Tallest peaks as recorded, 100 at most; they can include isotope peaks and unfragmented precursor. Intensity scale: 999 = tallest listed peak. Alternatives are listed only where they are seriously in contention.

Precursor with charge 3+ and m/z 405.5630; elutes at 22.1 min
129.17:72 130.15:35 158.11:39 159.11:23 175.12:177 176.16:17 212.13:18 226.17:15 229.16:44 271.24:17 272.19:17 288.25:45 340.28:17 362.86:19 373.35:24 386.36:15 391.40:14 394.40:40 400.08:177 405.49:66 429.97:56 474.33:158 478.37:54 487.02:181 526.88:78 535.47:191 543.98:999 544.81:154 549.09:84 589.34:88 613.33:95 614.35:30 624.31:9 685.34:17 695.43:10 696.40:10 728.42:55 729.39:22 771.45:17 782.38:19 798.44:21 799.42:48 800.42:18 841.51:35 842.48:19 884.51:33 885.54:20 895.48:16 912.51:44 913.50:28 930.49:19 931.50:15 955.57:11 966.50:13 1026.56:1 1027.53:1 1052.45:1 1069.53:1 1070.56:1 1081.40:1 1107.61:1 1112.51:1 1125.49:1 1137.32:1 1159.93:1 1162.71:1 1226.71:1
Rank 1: KKSDGPDNIIK
Match probability: 95%
Next best: none
Mods: none
Elemental formula: C52H91N15O18
Monoisotopic mass: 1213.6667 Da
Precursor mass error: +0.4 ppm
Explained intensity: 42%
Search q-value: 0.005
Protein's organism: Homo sapiens
Measured neutral mass: 1213.667 Da
Residues the ladder does not order: K2-P6, I10-K11
Ions assigned: {"229.16": "a2", "373.35": "y3", "478.37": "b9++", "487.02": "y4", "543.98": "y10++", "613.33": "b6", "614.35": "b6 iso1", "728.42": "b7", "729.39": "b7 iso1"}

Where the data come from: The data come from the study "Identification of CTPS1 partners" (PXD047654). Sample origin: Homo sapiens. The proteins were cleaved with trypsin. The peptide ions were fragmented by HCD; the mass spectrometer was Orbitrap Fusion. The fragment scans are low resolution (about ±0.5 m/z).